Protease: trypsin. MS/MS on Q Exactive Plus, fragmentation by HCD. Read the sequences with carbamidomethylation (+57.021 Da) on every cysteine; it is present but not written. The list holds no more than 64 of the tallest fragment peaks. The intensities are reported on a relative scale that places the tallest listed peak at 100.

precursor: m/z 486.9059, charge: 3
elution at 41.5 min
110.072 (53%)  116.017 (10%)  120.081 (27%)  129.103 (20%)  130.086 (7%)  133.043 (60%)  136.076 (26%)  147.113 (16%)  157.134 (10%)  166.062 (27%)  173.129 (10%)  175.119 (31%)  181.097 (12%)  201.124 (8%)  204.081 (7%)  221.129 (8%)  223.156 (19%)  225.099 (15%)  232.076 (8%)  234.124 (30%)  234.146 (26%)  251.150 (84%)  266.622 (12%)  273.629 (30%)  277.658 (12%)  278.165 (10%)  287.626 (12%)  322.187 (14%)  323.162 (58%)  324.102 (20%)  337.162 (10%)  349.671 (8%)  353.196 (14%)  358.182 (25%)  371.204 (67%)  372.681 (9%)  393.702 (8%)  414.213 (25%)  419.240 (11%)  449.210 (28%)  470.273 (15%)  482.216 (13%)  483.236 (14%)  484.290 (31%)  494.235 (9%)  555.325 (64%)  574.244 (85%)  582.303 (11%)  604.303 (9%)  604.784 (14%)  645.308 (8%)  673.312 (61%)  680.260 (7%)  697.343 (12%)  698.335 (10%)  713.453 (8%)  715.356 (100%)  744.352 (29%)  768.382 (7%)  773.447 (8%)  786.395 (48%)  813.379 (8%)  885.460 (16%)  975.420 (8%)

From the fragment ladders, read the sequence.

The 3+ precursor at m/z 486.9059 corresponds to a neutral mass of 1457.696 Da.

y fragments, read from the C-terminus, starting with one water and one proton (19.018):
y1 147.113: +128.095 = K
y2 234.146: +87.033 = S
y3 371.204: +137.058 = H
y4 484.290: +113.086 = L/I
y5 555.325: +71.035 = A
y6 715.356: +160.031 = C(+57.02)
y7 786.395: +71.039 = A
y8 885.460: +99.065 = V
Subtracting the last y ion from MH+: 573.24 = an unassigned stretch

b ions in order from the N-terminus, measured from a proton (1.007):
b2 251.150: +250.143 = a mass that would fit H + L/I
b3 414.213: +163.063 = Y
b4 574.244: +160.031 = C(+57.02)
b5 673.312: +99.068 = V
b6 744.352: +71.040 = A
b8 975.420: +231.068 = a mass that would fit A + C(+57.02)

Partial sequence: [gap 250.143]YCVACALHSK. L is written for L/I.

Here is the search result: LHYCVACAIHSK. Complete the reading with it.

LH accounts for the 250.143 gap (calc. 250.143).
Its calculated mass is 1457.691 Da, and the precursor gives 1457.696.

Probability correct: 0.99
Annotation: 110.072: H immonium | 129.103: y1-H2O | 130.086: y1-NH3 | 133.043: C(cam) immonium | 136.076: Y immonium | 147.113: y1 | 204.081: int(AC-CO) | 223.156: a2 | 225.099: int(HS) | 232.076: int(AC) | 234.146: y2 | 251.150: b2 | 278.165: y5++ | 287.626: b4++ | 322.187: int(AIH) | 324.102: int(YC) | 337.162: b5++ | 349.671: y6-NH3++ | 353.196: y3-H2O | 358.182: y6++ | 371.204: y3 | 372.681: b6++ | 393.702: y7++ | 414.213: b3 | 449.210: y11+++ | 482.216: int(CAIH) | 484.290: y4 | 555.325: y5 | 574.244: b4 | 604.784: y10++ | 673.312: b5 | 697.343: y6-H2O | 698.335: y6-NH3 | 715.356: y6 | 744.352: b6 | 768.382: y7-H2O | 786.395: y7 | 885.460: y8 | 975.420: b8